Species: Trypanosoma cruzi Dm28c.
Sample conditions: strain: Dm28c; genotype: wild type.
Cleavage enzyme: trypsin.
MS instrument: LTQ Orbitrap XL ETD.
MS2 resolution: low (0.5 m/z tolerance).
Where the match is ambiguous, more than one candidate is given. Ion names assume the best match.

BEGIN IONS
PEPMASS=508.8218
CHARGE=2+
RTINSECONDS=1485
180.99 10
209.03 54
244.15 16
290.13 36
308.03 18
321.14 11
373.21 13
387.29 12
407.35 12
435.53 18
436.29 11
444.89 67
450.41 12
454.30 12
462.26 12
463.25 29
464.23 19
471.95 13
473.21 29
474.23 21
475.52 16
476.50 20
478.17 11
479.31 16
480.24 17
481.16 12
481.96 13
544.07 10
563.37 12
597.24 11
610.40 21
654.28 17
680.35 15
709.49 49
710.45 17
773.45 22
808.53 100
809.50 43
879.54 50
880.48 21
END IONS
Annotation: 244.15 y2 | 454.30 y4 | 610.40 y5 | 709.49 y6 | 808.53 y7 | 879.54 y8 | 209.03 b2 | 308.03 b3 | 407.35 b4 | 563.37 b5 | 773.45 b7 | 290.13 b3-H2O | 180.99 a2 | 710.45 y6 M+1 | 809.50 y7 M+1 | 880.48 y8 M+1
First choice: HAVVRPLPK
Estimated confidence: 99%
Mods: none; Explained intensity: 54%; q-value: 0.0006; Protein's organism: Trypanosoma cruzi; Stretches of unproven order: P6-L7, P8-K9